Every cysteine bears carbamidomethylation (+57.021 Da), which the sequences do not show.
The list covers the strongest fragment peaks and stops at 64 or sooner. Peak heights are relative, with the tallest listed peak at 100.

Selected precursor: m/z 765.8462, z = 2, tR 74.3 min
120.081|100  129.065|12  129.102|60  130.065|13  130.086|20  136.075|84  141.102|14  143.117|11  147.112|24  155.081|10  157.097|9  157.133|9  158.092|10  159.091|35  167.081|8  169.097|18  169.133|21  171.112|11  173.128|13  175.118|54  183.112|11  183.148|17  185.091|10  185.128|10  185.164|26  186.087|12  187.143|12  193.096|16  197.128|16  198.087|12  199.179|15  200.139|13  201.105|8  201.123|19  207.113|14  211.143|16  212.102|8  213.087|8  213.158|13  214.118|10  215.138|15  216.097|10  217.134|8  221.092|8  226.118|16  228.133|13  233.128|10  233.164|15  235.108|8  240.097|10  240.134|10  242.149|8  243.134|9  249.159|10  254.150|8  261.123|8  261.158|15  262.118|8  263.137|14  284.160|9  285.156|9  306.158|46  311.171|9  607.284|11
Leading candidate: GASFGYNNLVSDMR
Match confidence: strong
Formula: C65H99N19O22S | Error: -10.1 ppm | Intensity explained: 31% | Bond coverage: 5 of 13 | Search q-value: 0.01
Fragment assignments: y1 (175.118); y2 (306.158); y5 (607.284); b2 (129.065); b3 (216.097); y1-NH3 (158.092); b3-H2O (198.087); imm. F (120.081); imm. Y (136.075)

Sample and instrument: Long-term metaproteomics, resolved with metagenomes, was combined with ex situ kinetic tests to study the ecophysiology of a nitrous oxide (N2O)-emitting wastewater treatment plant community across seasons. The aim was to find the environmental and operational triggers of nitrification imbalance that lead to N2O emissions. Runs are activated sludge biomass samples collected over time. Sample conditions: organism: wastewater treatment plant microbial community; extract: total protein, tryptic peptides. Digested with trypsin. How were the spectra acquired? On Q Exactive Plus, using HCD.